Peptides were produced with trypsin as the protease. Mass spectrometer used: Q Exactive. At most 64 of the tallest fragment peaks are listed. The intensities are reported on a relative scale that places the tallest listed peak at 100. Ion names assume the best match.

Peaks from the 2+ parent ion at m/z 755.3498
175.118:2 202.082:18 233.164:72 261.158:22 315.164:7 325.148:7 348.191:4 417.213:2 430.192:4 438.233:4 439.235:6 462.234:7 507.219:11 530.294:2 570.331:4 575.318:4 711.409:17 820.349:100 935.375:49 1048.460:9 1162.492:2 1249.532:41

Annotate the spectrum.
y4: 507.219
y7: 820.349
y8: 935.375
y9: 1048.460
y10: 1162.492
y11: 1249.532
b2: 261.158
b3: 348.191
b4: 462.234
b5: 575.318
a2: 233.164
int SN: 202.082
int ISN: 315.164
int SNID: 430.192

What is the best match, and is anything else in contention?
FISNIDPTDC[+57.0215]AEK
Confidence in the match: high
Other possibilities: none in contention

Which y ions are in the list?
y4, y7, y8, y9, y10 and y11.

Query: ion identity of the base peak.
m/z 820.349 is labelled y7, which refers to the last 7 residues (PTDCAEK), charge 1+.

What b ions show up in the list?
b2, b3, b4 and b5.